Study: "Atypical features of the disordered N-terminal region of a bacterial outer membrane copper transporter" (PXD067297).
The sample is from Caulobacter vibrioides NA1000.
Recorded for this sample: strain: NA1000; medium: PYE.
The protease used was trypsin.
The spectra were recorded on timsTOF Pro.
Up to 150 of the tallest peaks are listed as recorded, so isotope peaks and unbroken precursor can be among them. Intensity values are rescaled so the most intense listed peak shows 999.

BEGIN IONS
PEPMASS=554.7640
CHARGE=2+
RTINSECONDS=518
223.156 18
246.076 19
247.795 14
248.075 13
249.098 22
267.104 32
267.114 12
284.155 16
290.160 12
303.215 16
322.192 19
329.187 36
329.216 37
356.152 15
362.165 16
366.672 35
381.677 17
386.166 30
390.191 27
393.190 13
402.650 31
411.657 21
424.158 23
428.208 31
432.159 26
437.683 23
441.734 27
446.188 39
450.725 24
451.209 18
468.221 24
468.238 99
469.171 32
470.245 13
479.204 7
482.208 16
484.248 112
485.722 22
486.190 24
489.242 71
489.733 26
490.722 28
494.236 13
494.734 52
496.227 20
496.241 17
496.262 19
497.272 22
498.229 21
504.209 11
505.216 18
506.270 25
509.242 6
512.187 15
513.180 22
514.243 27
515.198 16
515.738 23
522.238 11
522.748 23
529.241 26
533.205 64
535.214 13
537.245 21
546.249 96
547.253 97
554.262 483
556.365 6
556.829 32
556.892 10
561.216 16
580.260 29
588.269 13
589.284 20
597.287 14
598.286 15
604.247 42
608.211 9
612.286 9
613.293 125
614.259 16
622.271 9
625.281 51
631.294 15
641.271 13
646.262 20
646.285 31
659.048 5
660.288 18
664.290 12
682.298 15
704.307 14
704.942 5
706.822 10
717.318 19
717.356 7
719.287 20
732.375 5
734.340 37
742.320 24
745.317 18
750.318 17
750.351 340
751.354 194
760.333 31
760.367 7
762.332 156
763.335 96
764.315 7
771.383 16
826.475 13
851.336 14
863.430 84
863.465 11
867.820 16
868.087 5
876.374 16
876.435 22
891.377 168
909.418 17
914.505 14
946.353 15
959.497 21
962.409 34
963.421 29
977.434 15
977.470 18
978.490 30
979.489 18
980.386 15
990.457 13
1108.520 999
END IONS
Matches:
- MNIHEHQ[+0.9840]AK (confidence 99%)
Modified residues: deamidation on Q7 | Chemical formula: C46H73N15O15S | Calculated monoisotopic mass: 1107.5131 Da | Bond coverage: 8 of 8 | Protein match: Succinate--CoA ligase [ADP-forming] subunit beta (sucC, B8GYZ1) | Protein positions: 1-9 | Species: Caulobacter vibrioides | Neutral mass: 1107.513 Da
Ion assignments: 366.672 y6-H2O++; 381.677 b6++; 437.683 b7-NH3++; 446.188 b7++; 468.238 a4+; 479.204 b4-NH3+; 484.248 y4+; 489.242 y8++; 494.236 NIHE internal; 496.227 b4+; 533.205 HEHQ[+0.9840] internal; 546.249 p-NH3++; 613.293 y5+; 625.281 b5+; 734.340 a6+; 745.317 b6-NH3+; 750.351 y6+; 751.354 y6+ iso1; 762.332 b6+; 763.335 b6+ iso1; 863.430 y7+; 891.377 b7+; 962.409 b8+; 977.470 y8+; 1108.520 p+